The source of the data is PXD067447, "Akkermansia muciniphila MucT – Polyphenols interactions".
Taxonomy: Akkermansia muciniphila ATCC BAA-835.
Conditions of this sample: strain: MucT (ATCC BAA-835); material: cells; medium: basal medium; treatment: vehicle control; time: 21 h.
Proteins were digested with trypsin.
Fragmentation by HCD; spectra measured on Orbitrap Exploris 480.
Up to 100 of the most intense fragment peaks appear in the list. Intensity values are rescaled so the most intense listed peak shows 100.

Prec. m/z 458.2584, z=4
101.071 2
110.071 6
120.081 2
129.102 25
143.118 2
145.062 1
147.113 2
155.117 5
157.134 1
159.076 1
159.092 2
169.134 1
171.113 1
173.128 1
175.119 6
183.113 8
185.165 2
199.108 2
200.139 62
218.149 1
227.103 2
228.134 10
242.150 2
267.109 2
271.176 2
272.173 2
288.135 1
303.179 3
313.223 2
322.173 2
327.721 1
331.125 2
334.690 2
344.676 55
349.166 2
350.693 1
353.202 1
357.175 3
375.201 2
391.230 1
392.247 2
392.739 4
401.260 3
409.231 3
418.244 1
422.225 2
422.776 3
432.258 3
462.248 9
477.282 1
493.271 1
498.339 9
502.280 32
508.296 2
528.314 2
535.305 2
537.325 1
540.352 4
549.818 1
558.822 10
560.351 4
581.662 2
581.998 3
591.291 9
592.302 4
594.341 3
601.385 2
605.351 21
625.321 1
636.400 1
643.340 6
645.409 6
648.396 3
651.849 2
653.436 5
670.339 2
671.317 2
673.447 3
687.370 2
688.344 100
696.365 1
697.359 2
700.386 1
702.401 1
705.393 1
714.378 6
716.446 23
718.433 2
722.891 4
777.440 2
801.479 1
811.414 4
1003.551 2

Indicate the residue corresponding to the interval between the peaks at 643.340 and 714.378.
The residue mass of alanine (A) is 71.037, which matches the gap of 71.038.

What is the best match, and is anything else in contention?
SGLKAADALSDQLKKER
Match confidence: confident

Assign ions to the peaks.
101.071 -> imm Q; 145.062 -> b2+; 175.119 -> y1+; 322.173 -> b7++; 392.247 -> y6-H2O++; 392.739 -> y6-NH3++; 432.258 -> y3+; 493.271 -> y8-H2O++; 502.280 -> y8++; 528.314 -> b6+; 549.818 -> y9-H2O++; 558.822 -> y9++; 560.351 -> y4+; 581.662 -> y16+++; 581.998 -> y16+++ iso1; 594.341 -> y10++; 643.340 -> b7+; 651.849 -> y11++; 687.370 -> y12++; 696.365 -> b8-H2O+; 714.378 -> b8+; 722.891 -> y13++; 1003.551 -> y8+
Further peaks fit a co-eluting peptide: VAKLQILPVHPR/3 at m/z 457.63, with 171.113 -> b2+; 272.173 -> y2+; 409.231 -> y3+; 508.296 -> y4+; 540.352 -> b5+; 605.351 -> y5+; 653.436 -> b6+; 718.433 -> y6+